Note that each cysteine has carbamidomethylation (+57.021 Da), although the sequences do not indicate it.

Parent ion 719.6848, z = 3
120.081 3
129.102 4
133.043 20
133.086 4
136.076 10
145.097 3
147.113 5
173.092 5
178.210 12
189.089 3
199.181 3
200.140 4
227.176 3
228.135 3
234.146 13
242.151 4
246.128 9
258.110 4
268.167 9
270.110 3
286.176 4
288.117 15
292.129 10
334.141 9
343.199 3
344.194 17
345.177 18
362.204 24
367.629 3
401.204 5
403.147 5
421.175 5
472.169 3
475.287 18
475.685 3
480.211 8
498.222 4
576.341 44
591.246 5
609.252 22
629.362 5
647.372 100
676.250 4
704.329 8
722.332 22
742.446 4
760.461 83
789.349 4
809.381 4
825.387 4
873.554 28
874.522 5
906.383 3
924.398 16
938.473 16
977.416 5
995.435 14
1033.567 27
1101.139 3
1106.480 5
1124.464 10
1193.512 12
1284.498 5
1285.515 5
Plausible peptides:
1. TSYQEISDAECLLATIQSK: 0.99
Modifications: only the fixed ones; Formula: C91H149N23O35S; Error: +0.9 ppm; Protein: Nesprin-1-like isoform X1 (LOC113497210, A0A7E5VVT2); Residues: 9865-9883; Protein's organism: Trichoplusia ni; Precursor neutral mass: 2156.033 Da; Order not shown by the fragments: T1-S2, Y3-Q4
Interpreted peaks: 129.102 -> y1-18, 133.043 -> C(cam) immonium, 136.076 -> Y immonium, 147.113 -> y1, 173.092 -> y3-17^2+, 189.089 -> b2, 199.181 -> int(LL-28), 227.176 -> int(LL), 234.146 -> y2, 242.151 -> int(IQ), 258.110 -> int(QE), 268.167 -> int(LAT-18), 286.176 -> int(LAT), 292.129 -> int(YQ), 334.141 -> b3-18, 343.199 -> int(TIQ), 344.194 -> y3-18, 345.177 -> y3-17, 362.204 -> y3, 403.147 -> int(SDAE), 421.175 -> int(YQE), 475.287 -> y4, 480.211 -> b4, 576.341 -> y5, 591.246 -> b5-18, 609.252 -> b5, 629.362 -> y6-18, 647.372 -> y6, 704.329 -> b6-18, 722.332 -> b6, 742.446 -> y7-18, 760.461 -> y7, 809.381 -> b7, 873.554 -> y8, 906.383 -> b8-18, 924.398 -> b8, 977.416 -> b9-18, 995.435 -> b9, 1033.567 -> y9, 1106.480 -> b10-18, 1124.464 -> b10, 1284.498 -> b11

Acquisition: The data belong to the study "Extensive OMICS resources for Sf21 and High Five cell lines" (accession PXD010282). Organisms in this study: Spodoptera frugiperda and Trichoplusia ni. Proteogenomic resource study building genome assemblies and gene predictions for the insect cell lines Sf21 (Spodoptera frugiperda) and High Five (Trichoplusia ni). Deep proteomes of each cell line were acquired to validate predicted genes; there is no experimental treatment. Sample details: strain: High Five; material: cells; extract: tryptic peptides, high pH reversed-phase prefractionated; method: MaxQuant Andromeda peak list, HCD FTMS. Enzymatic digestion was performed using trypsin. Note that fragments of known charge are reported as if singly charged.